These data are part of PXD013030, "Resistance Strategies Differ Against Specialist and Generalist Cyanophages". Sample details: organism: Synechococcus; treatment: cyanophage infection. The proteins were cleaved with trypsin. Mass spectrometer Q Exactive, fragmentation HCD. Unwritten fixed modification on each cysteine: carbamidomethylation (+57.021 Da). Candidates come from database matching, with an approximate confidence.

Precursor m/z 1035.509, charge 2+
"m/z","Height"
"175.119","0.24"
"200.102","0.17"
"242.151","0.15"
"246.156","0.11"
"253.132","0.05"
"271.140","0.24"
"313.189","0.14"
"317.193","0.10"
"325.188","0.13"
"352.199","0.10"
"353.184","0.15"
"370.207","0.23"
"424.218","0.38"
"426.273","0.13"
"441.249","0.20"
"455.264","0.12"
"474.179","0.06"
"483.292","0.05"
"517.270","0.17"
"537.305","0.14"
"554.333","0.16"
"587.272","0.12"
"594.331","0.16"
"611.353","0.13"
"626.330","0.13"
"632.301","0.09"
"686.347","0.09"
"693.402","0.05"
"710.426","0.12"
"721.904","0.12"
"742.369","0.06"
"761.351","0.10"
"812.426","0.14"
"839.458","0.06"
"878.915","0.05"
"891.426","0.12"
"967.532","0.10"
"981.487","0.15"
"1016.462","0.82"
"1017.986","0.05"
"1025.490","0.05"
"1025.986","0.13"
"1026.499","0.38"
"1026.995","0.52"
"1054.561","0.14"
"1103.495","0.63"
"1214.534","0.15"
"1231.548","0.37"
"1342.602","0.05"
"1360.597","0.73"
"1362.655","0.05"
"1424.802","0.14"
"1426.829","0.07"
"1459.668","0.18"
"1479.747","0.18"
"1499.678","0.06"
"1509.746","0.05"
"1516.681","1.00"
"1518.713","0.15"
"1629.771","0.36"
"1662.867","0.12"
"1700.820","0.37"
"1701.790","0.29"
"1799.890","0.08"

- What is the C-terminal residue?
  Residue: arginine (R).

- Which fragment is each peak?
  {"1516.681": "y15", "1016.462": "y10", "1360.597": "y13", "1103.495": "y11", "1026.995": "precursor-NH3++", "424.218": "b5-NH3", "1026.499": "precursor-H2O++", "1700.820": "y17", "1231.548": "y12", "1629.771": "y16", "175.119": "y1", "271.140": "b3", "370.207": "b4", "441.249": "b5", "1459.668": "y14", "517.270": "y5", "200.102": "b2", "594.331": "b7-NH3", "554.333": "b6", "1214.534": "y12-NH3", "353.184": "b4-NH3", "242.151": "AAV internal", "537.305": "b6-NH3", "1054.561": "b11", "313.189": "AAVA internal", "611.353": "b7", "710.426": "b8", "891.426": "y18-H2O++", "246.156": "y2", "317.193": "y3", "761.351": "y7", "967.532": "b10", "352.199": "b4-H2O", "632.301": "y6", "1799.890": "y18", "839.458": "b9", "1499.678": "y15-NH3", "1342.602": "y13-H2O", "253.132": "b3-H2O", "693.402": "b8-NH3"}

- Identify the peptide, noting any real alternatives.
  QAAVALGVEQSPSAEDAEAAR (99%)